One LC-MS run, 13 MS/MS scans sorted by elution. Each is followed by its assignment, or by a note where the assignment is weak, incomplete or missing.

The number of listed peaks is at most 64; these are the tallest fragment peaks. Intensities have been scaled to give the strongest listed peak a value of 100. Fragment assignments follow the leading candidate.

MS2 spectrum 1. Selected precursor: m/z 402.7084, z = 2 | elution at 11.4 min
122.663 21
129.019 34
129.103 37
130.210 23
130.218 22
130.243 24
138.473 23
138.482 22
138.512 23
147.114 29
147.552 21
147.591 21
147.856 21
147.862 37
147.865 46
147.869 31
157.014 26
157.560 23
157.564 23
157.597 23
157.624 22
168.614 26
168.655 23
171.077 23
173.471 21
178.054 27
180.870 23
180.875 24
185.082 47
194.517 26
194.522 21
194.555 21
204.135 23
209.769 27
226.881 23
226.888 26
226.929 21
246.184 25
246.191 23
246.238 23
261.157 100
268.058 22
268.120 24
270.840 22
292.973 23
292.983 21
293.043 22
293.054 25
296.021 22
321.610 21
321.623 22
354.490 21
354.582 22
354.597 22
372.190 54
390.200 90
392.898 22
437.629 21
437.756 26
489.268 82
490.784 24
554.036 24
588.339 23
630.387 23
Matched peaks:
| m/z | ion |
|---|---|
| 147.114 | y1 +K |
| 204.135 | y2 +G |
| 261.157 | y3 +G |
| 390.200 | y4 +E |
| 489.268 | y5 +V |
| 588.339 | y6 +V |
| 129.103 | y1-H2O |
| 372.190 | y4-H2O |
Possible peptides:
- ESVVEGGK, probable, 95%
Share of listed intensity explained: 24% | Bonds covered: 6 of 7

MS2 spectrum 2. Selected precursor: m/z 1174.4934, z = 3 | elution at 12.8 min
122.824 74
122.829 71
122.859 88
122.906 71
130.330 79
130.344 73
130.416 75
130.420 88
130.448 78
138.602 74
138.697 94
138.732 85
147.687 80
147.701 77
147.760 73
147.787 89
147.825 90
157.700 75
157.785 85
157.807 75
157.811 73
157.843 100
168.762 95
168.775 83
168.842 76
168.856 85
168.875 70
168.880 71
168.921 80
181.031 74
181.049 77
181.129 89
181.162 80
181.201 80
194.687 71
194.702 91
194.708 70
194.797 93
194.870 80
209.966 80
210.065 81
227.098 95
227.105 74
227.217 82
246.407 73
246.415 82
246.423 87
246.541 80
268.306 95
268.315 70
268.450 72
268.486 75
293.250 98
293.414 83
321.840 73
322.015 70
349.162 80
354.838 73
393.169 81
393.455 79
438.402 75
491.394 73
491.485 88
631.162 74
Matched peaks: nothing assigned
Possible peptides: unknown

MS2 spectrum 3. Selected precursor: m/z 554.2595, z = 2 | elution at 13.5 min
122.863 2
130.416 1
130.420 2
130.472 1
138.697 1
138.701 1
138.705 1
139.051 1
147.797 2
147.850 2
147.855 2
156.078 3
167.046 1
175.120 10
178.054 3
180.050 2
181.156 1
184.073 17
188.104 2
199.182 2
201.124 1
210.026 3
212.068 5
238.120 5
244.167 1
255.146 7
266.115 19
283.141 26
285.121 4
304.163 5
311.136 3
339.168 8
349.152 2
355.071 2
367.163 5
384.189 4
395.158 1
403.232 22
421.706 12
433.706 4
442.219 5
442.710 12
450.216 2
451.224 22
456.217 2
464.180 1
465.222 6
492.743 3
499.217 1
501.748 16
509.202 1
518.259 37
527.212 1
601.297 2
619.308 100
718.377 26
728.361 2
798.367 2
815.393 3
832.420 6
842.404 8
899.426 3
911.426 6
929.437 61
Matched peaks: nothing assigned
Possible peptides: unknown

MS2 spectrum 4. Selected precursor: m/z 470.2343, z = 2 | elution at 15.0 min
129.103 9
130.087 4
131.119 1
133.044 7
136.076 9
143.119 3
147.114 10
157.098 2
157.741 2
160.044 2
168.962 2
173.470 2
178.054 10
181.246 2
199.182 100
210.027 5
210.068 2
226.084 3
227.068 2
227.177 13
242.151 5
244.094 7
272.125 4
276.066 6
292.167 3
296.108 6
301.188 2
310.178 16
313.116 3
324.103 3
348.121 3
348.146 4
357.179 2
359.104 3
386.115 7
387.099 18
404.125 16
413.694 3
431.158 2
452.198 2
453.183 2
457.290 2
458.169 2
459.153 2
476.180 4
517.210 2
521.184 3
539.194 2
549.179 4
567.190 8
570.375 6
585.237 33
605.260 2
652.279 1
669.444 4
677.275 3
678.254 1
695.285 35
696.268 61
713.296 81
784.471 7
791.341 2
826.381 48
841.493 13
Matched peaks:
| m/z | ion |
|---|---|
| 147.114 | y1 +K |
| 310.178 | y2 +Y |
| 585.237 | y4 +DC[+57.0215] |
| 713.296 | y5 +Q |
| 826.381 | y6 +I |
| 413.694 | y6^2 |
| 227.177 | b2 +II |
| 129.103 | y1-H2O |
| 130.087 | y1-NH3 |
| 292.167 | y2-H2O |
| 452.198 | y3-H2O |
| 453.183 | y3-NH3 |
| 695.285 | y5-H2O |
| 696.268 | y5-NH3 |
| 348.146 | y5-H2O^2 |
| 199.182 | a2 |
| 242.151 | int IQ |
| 244.094 | int QD |
| 276.066 | int DC[+57.0215] |
| 296.108 | int C[+57.0215]Y-CO |
| 324.103 | int C[+57.0215]Y |
| 357.179 | int IQD |
| 404.125 | int QDC[+57.0215] |
| 517.210 | int IQDC[+57.0215] |
| 567.190 | int QDC[+57.0215]Y |
| 133.044 | immonium C(cam) |
| 136.076 | immonium Y |
Possible peptides:
- IIQDC[+57.0215]YK, probable, 85%
- none of these, unlikely, 15%
Share of listed intensity explained: 78% | Bonds covered: 5 of 6

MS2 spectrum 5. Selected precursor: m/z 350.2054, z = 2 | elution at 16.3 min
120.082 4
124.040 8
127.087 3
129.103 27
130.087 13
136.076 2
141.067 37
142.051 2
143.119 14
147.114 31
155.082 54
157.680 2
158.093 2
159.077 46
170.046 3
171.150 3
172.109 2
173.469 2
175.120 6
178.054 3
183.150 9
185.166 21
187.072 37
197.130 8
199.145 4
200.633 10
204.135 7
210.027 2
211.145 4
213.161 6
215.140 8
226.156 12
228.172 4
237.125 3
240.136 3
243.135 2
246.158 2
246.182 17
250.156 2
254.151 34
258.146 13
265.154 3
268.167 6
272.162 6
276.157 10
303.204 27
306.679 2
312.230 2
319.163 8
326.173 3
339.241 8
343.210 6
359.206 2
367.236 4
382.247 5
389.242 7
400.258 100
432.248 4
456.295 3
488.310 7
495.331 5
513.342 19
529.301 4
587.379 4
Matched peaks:
| m/z | ion |
|---|---|
| 147.114 | y1 +K |
| 246.182 | y2 +V |
| 303.204 | y3 +G |
| 400.258 | y4 +P |
| 200.633 | y4^2 |
| 513.342 | y5 +I |
| 187.072 | b2 +GE |
| 129.103 | y1-H2O |
| 130.087 | y1-NH3 |
| 228.172 | y2-H2O |
| 382.247 | y4-H2O |
| 159.077 | a2 |
| 272.162 | a3 |
| 127.087 | int PG-CO |
| 155.082 | int PG |
| 183.150 | int IP-CO |
| 211.145 | int IP |
| 215.140 | int EI-CO |
| 243.135 | int EI |
| 254.151 | int PGV |
| 268.167 | int IPG |
| 367.236 | int IPGV |
Possible peptides:
- GEIPGVK, probable, 85%
- none of these, unlikely, 15%
Share of listed intensity explained: 65% | Bonds covered: 5 of 6

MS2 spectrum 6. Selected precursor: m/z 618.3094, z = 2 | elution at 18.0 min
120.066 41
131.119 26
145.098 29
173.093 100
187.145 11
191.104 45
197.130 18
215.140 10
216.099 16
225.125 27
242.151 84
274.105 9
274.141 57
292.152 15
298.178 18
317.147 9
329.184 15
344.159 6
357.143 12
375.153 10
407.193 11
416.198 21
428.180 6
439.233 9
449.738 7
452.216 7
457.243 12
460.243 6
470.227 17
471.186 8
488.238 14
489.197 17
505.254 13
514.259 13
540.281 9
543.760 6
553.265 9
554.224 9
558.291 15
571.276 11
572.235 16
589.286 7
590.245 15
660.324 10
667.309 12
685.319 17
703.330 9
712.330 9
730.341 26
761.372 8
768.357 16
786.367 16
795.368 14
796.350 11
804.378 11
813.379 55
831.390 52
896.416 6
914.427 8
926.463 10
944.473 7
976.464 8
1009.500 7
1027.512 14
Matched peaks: nothing assigned
Possible peptides: no reliable match

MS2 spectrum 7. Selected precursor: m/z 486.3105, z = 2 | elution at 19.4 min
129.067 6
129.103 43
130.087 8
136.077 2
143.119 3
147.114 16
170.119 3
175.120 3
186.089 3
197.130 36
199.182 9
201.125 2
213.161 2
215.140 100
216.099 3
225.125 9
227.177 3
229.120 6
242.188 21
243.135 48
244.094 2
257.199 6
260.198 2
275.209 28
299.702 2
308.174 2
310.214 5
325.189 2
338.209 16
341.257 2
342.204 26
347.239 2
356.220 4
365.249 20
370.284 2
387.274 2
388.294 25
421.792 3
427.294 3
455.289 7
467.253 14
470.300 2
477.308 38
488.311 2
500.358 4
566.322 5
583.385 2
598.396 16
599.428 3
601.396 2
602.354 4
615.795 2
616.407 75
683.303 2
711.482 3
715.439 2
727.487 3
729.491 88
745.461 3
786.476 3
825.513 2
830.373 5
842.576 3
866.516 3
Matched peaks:
| m/z | ion |
|---|---|
| 147.114 | y1 +K |
| 275.209 | y2 +K |
| 388.294 | y3 +L |
| 616.407 | y5 +EV |
| 729.491 | y6 +I |
| 365.249 | y6^2 |
| 842.576 | y7 +I |
| 421.792 | y7^2 |
| 243.135 | b2 +EI |
| 356.220 | b3 +I |
| 825.513 | b7 |
| 129.103 | y1-H2O |
| 130.087 | y1-NH3 |
| 257.199 | y2-H2O |
| 370.284 | y3-H2O |
| 598.396 | y5-H2O |
| 299.702 | y5-H2O^2 |
| 711.482 | y6-H2O |
| 225.125 | b2-H2O |
| 338.209 | b3-H2O |
| 467.253 | b4-H2O |
| 566.322 | b5-H2O |
| 215.140 | a2 |
| 477.308 | p-H2O^2 |
| 199.182 | int II-CO |
| 201.125 | int EV-CO |
| 213.161 | int VL |
| 227.177 | int II |
| 229.120 | int EV |
| 242.188 | int LK |
| 341.257 | int VLK |
| 342.204 | int IEV |
| 455.289 | int IIEV |
| 470.300 | int EVLK |
Possible peptides:
- EIIEVLKK, likely, 80%
- none of these, unlikely, 20%
Likely interfering peptide: NEQVILVR, 2+, precursor 485.79. Ions: y1 175.120, b2 244.094, y3 387.274, y4 500.358, y5 599.428, y6 727.487

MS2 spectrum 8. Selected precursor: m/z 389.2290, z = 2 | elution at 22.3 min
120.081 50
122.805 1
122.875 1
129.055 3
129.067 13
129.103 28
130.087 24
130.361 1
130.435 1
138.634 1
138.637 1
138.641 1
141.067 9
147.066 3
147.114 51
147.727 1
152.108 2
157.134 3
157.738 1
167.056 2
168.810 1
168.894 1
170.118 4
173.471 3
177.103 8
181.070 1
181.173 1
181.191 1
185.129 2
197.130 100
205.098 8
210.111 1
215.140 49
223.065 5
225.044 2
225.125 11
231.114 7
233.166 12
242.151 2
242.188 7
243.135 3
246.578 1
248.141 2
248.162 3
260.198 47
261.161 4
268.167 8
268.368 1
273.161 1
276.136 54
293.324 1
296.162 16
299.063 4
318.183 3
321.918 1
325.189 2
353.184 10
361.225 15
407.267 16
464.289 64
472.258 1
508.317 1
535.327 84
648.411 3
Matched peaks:
| m/z | ion |
|---|---|
| 147.114 | y1 +K |
| 260.198 | y2 +I |
| 407.267 | y3 +F |
| 464.289 | y4 +G |
| 535.327 | y5 +A |
| 268.167 | y5^2 |
| 648.411 | y6 +L |
| 243.135 | b2 +EL |
| 129.103 | y1-H2O |
| 130.087 | y1-NH3 |
| 242.188 | y2-H2O |
| 225.125 | b2-H2O |
| 296.162 | b3-H2O |
| 353.184 | b4-H2O |
| 215.140 | a2 |
| 129.067 | int AG |
| 157.134 | int LA-CO |
| 177.103 | int GF-CO |
| 185.129 | int LA |
| 205.098 | int GF |
| 233.166 | int FI-CO |
| 242.151 | int LAG |
| 261.161 | int FI |
| 276.136 | int AGF |
| 318.183 | int GFI |
| 120.081 | immonium F |
Possible peptides:
- ELAGFIK, confident, 98%
Share of listed intensity explained: 75% | Bonds covered: 6 of 6

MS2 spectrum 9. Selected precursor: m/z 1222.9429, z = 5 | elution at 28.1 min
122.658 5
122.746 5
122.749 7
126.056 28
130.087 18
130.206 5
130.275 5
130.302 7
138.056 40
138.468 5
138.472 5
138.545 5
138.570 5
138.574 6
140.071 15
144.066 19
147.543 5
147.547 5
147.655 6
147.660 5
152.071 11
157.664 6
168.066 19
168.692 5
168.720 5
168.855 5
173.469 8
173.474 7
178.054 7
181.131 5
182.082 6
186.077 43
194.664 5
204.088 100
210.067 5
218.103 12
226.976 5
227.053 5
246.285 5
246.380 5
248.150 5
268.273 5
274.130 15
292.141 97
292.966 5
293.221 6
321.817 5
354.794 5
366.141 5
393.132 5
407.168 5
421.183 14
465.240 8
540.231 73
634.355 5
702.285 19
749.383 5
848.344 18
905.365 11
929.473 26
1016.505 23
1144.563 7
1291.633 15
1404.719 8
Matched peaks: nothing assigned
Possible peptides: no confident match

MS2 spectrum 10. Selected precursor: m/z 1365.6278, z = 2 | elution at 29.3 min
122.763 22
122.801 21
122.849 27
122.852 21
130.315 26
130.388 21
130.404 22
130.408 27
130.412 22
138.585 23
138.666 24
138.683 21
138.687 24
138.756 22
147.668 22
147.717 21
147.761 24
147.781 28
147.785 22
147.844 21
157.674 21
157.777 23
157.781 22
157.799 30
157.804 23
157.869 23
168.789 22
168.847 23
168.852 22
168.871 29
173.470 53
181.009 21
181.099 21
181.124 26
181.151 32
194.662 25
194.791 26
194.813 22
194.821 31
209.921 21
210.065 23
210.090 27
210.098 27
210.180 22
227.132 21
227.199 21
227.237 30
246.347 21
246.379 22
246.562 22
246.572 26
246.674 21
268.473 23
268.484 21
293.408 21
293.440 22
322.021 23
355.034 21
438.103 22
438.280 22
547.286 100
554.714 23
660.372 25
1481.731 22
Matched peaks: nothing assigned
Possible peptides: unassigned

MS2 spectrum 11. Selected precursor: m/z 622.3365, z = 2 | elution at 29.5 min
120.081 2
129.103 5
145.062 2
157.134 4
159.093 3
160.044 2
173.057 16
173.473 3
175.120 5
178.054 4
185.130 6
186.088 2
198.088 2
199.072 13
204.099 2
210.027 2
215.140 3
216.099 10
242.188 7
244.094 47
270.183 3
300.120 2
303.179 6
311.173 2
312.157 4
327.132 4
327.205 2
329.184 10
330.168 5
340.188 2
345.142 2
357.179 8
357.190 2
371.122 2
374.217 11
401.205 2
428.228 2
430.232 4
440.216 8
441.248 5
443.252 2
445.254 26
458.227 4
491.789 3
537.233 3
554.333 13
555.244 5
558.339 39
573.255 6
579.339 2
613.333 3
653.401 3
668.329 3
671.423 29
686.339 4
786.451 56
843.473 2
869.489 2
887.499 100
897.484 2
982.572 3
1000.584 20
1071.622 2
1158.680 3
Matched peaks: nothing assigned
Possible peptides: unidentified

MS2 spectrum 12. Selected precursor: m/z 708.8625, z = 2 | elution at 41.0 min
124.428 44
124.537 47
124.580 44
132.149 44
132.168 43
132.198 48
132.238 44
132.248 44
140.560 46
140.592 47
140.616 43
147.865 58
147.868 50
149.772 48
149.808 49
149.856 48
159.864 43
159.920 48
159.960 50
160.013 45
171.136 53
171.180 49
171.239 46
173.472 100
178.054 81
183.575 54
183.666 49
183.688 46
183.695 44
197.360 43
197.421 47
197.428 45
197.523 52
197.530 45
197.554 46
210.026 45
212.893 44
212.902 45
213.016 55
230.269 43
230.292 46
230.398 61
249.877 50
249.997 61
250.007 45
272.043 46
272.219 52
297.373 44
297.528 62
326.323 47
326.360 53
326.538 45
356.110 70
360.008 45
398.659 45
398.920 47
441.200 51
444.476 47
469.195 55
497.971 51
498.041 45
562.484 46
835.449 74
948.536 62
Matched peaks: nothing assigned
Possible peptides: none found

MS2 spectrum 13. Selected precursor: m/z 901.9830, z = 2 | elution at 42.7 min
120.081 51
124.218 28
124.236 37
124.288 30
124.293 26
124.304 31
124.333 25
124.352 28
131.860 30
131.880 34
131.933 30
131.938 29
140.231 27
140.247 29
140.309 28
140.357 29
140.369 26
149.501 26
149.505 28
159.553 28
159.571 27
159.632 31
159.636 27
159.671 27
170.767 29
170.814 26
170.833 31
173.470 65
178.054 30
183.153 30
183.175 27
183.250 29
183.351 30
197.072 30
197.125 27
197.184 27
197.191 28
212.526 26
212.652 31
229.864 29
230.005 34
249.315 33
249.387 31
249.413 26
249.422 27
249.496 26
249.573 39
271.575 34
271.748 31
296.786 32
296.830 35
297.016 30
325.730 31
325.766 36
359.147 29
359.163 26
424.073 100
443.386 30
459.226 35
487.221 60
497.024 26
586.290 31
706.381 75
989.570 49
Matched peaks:
| m/z | ion |
|---|---|
| 706.381 | y6 |
| 989.570 | y9 +GLL |
| 487.221 | b4 |
| 586.290 | b5 +V |
| 197.125 | a2 |
| 459.226 | a4 |
| 120.081 | immonium F |
Possible peptides:
- [-17.0265]-QLDFVDIGLLPAIDYK, unlikely, 30%
- none of these, likely, 70%

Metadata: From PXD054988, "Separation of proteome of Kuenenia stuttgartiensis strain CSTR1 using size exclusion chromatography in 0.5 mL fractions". The biological material was derived from Candidatus Kuenenia stuttgartensis. Experimental condition: run type: fraction series; strain: CSTR1; material: cell extract; extract: size exclusion fraction F4 (0.5 mL); fraction: F4. The protein sample was treated with trypsin for digestion. Mass spectrometer: Orbitrap Fusion. Fragmentation method: HCD.